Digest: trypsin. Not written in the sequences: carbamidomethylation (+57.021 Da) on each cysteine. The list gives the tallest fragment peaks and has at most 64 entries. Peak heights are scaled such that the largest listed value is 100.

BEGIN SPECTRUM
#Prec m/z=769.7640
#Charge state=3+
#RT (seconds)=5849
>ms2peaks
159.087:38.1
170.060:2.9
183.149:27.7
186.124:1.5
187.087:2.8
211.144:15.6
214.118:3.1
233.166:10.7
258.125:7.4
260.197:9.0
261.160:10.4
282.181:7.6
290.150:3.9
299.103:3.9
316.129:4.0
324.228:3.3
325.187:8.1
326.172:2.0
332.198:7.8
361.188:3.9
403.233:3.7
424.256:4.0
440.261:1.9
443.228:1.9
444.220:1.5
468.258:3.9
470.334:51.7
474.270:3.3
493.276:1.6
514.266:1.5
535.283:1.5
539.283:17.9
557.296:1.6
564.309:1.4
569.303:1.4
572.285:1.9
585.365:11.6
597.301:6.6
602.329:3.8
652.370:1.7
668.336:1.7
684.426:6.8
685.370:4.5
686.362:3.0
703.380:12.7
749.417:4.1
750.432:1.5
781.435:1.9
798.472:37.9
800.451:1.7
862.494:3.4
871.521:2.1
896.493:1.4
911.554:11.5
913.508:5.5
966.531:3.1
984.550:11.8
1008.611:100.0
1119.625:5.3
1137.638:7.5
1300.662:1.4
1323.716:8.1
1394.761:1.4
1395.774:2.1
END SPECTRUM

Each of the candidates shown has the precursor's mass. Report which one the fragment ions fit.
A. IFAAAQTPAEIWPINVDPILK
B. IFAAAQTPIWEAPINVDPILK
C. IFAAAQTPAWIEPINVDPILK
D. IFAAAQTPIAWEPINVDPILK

The answer is D.

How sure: secure, 99%
Ion assignments: 1008.611 y9+, 470.334 y4+, 798.472 y7+, 183.149 internal PI-CO, 539.283 internal PINVD, 211.144 internal PI, 703.380 b7+, 984.550 b10+, 585.365 y5+, 911.554 y8+, 233.166 a2+, 261.160 b2+, 260.197 y2+, 325.187 internal PIN, 1323.716 y11+, 332.198 b3+, 282.181 internal PIA, 1137.638 y10+, 258.125 internal AW, 684.426 y6+, 597.301 internal PIAWE, 913.508 b9+, 1119.625 y10-H2O+, 685.370 b7-H2O+, 424.256 internal PINV, 316.129 internal WE, 468.258 internal PIAW, 361.188 internal FAAA, 290.150 internal FAA, 602.329 b6+, 403.233 b4+, 324.228 internal PIL, 474.270 b5+, 214.118 internal NV, 966.531 b10-H2O+, 686.362 b7-NH3+, 1395.774 y12+ iso1, 326.172 internal DPI, 781.435 y7-NH3+, 186.124 internal NV-CO, 1394.761 y12+, 896.493 b9-NH3+